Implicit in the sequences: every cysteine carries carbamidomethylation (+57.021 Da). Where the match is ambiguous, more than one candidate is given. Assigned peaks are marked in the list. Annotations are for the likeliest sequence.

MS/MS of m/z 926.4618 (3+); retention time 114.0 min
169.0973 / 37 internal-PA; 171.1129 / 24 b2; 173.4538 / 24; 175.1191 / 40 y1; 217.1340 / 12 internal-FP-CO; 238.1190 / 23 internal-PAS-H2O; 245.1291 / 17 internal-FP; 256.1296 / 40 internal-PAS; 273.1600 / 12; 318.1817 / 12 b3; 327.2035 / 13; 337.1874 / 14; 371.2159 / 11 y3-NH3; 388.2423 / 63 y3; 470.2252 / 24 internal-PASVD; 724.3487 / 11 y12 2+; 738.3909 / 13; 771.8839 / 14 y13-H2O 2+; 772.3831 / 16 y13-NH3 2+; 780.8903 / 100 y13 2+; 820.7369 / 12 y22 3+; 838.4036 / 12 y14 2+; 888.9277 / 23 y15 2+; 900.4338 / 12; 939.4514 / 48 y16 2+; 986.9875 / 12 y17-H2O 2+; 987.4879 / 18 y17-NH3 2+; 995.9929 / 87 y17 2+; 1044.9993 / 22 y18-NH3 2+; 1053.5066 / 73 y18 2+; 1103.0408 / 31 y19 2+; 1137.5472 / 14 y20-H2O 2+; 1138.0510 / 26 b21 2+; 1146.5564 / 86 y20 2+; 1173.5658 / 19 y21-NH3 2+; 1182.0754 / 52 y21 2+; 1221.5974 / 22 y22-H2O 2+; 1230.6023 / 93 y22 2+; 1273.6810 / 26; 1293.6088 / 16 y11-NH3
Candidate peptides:
  GIFPASVDLTTDLHSMGQYIQDGRR (prob. 99%)
Modifications: none
Calculated mass: 2776.3603 Da
Precursor error: +1.2 ppm
Neutral mass: 2776.364 Da

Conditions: This sample is of Fusobacterium nucleatum subsp. nucleatum ATCC 23726 origin. Sample details: strain: ATCC 23726; material: cells; genome: NZ_CP028109.1. Cleavage enzyme: trypsin. The instrument was Orbitrap Fusion, and the fragmentation method was HCD.